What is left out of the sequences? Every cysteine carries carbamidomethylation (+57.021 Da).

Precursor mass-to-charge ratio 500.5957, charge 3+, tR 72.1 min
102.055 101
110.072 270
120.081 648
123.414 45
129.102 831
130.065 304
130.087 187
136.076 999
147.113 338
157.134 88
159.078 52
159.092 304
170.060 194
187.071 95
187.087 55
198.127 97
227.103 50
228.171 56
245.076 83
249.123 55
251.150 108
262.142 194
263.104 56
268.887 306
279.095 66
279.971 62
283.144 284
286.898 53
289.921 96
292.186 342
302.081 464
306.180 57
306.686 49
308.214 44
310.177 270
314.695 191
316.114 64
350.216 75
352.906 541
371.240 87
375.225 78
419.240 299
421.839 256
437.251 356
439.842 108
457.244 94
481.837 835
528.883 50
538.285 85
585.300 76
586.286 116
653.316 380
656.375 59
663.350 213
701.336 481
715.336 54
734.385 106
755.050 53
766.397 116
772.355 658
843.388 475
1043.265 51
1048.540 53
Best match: HLVSPEAIDYLDK
Estimated confidence: 99%
Other possibilities: none close
Modified residues: none
Theoretical neutral mass: 1498.7668 Da
Share of listed intensity explained: 36%
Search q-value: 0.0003
Residues whose order the peaks leave open: H1-L2, P5-E6
Peak assignments:
102.055 101 immonium E
110.072 270 immonium H
120.081 648 unassigned
123.414 45 unassigned
129.102 831 y1-H2O
130.065 304 unassigned
130.087 187 y1-NH3
136.076 999 immonium Y
147.113 338 y1
157.134 88 unassigned
159.078 52 unassigned
159.092 304 unassigned
170.060 194 unassigned
187.071 95 unassigned
187.087 55 unassigned
198.127 97 unassigned
227.103 50 unassigned
228.171 56 unassigned
245.076 83 unassigned
249.123 55 unassigned
251.150 108 b2
262.142 194 y2
263.104 56 unassigned
268.887 306 unassigned
279.095 66 unassigned
279.971 62 unassigned
283.144 284 unassigned
286.898 53 unassigned
289.921 96 unassigned
292.186 342 unassigned
302.081 464 unassigned
306.180 57 unassigned
306.686 49 unassigned
308.214 44 unassigned
310.177 270 unassigned
314.695 191 unassigned
316.114 64 unassigned
350.216 75 b3
352.906 541 unassigned
371.240 87 unassigned
375.225 78 y3
419.240 299 b4-H2O
421.839 256 unassigned
437.251 356 b4
439.842 108 unassigned
457.244 94 unassigned
481.837 835 unassigned
528.883 50 unassigned
538.285 85 y4
585.300 76 unassigned
586.286 116 unassigned
653.316 380 y5
656.375 59 unassigned
663.350 213 b6
701.336 481 unassigned
715.336 54 unassigned
734.385 106 b7
755.050 53 unassigned
766.397 116 y6
772.355 658 unassigned
843.388 475 unassigned
1043.265 51 unassigned
1048.540 53 unassigned
Probable co-eluting peptide: VKEWLAGEEFYK [z=3] - 228.171 b2 | 310.177 y2 | 457.244 y3 | 586.286 y4 | 656.375 b5 | 715.336 y5 | 772.355 y6 | 843.388 y7

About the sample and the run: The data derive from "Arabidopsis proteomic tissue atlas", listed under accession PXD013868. Organism: Arabidopsis thaliana. Enzyme: trypsin. Instrument: Q Exactive HF; fragmentation: HCD.